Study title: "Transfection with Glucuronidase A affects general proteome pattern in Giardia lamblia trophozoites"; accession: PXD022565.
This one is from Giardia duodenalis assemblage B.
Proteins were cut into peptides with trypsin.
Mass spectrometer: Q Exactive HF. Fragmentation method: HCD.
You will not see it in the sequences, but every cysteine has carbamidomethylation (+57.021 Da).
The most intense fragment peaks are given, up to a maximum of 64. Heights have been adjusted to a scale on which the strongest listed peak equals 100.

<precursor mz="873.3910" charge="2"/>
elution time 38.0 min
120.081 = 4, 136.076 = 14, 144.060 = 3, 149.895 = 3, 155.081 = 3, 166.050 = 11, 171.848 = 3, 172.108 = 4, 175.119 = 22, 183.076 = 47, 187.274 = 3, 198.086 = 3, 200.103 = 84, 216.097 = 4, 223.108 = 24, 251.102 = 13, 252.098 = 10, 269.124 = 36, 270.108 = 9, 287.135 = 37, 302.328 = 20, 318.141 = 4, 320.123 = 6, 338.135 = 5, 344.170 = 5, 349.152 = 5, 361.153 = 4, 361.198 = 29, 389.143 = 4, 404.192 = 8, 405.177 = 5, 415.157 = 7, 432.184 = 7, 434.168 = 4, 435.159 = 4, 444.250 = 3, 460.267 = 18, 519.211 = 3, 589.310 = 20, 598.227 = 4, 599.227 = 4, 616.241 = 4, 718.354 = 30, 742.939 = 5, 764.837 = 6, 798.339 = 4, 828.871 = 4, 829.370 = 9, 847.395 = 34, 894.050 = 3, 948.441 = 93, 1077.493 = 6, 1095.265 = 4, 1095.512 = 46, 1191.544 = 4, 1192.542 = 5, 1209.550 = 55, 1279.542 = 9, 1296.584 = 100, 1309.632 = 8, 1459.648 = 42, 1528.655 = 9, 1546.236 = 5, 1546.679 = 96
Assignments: 175.119 [y_1+ +R], 361.198 [y_2+ +W], 460.267 [y_3+ +V], 589.310 [y_4+ +E], 718.354 [y_5+ +E], 847.395 [y_6+ +E], 948.441 [y_7+ +T], 1095.512 [y_8+ +F], 1209.550 [y_9+ +N], 1296.584 [y_10+ +S], 1459.648 [y_11+ +Y], 1546.679 [y_12+ +S], 200.103 [b_2+ +AQ], 287.135 [b_3+ +S], 798.339 [b_7+], 344.170 [y_2-NH3+], 1077.493 [y_8-H2O+], 1191.544 [y_9-H2O+], 764.837 [y_12-H2O++], 828.871 [y_13-H2O++], 183.076 [b_2-NH3+], 269.124 [b_3-H2O+], 270.108 [b_3-NH3+], 432.184 [b_4-H2O+], 172.108 [a_2+], 198.086 [QS-H2O internal], 216.097 [QS internal], 223.108 [SY-CO internal], 251.102 [SY internal], 320.123 [SYS-H2O internal], 338.135 [SYS internal], 349.152 [SNF internal], 120.081 [imm. F], 136.076 [imm. Y], 1192.542 [y_9-H2O+ isotope]
ID: AQSYSNFTEEEVWR, probability 99%
PTMs: none | Elemental formula: C77H108N20O27 | Calculated mass: 1744.7693 Da | Bonds covered: 12 of 13 | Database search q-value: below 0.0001 | Observed mass: 1744.767 Da | Residues the ladder does not order: A1-Q2